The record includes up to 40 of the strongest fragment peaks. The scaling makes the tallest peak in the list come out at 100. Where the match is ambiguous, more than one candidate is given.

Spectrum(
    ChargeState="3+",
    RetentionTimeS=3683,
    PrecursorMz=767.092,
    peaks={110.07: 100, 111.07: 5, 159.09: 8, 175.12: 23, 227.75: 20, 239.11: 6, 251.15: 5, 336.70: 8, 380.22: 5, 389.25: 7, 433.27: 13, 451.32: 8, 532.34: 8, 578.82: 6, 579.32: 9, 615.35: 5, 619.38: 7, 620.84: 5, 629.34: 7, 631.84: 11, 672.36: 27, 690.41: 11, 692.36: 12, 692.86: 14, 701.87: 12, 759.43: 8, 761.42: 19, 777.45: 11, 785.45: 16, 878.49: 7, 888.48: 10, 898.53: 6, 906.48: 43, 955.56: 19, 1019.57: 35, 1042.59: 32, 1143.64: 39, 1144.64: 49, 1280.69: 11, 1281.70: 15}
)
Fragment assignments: 175.12 (y(1)) | 389.25 (y(3)) | 615.35 (y(5)) | 672.36 (y(6)) | 785.45 (y(7)) | 898.53 (y(8)) | 955.56 (y(9)) | 1042.59 (y(10)) | 1143.64 (y(11)) | 1280.69 (y(12)) | 433.27 (b(1)) | 532.34 (b(2)) | 619.38 (b(3)) | 690.41 (b(4)) | 777.45 (b(5)) | 906.48 (b(6)) | 1019.57 (b(7)) | 578.82 (b(8)++) | 629.34 (b(9)++) | 631.84 (y(12)-H2O++) | 759.43 (b(5)-H2O) | 888.48 (b(6)-H2O) | 620.84 (b(9)-NH3++) | 692.36 (b(11)-H2O++) | 692.86 (b(11)-NH3++) | 878.49 (a(6)) | 761.42 (prec-NH3+++) | 239.11 (int(HT)) | 251.15 (int(LH)) | 110.07 (imm(H)) | 1144.64 (y(11) 13C) | 1281.70 (y(12) 13C)
Proposed peptide: [+304.2071]-QVSASELHTSGILGPETLR
Estimated confidence: confident
Other possibilities: nothing close
Explained intensity: 89%
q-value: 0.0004
Species: Homo sapiens

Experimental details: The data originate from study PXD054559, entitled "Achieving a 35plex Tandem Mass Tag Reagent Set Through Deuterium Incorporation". The sample derives from Homo sapiens. For digestion, trypsin was used. The technique used to fragment the peptides was HCD.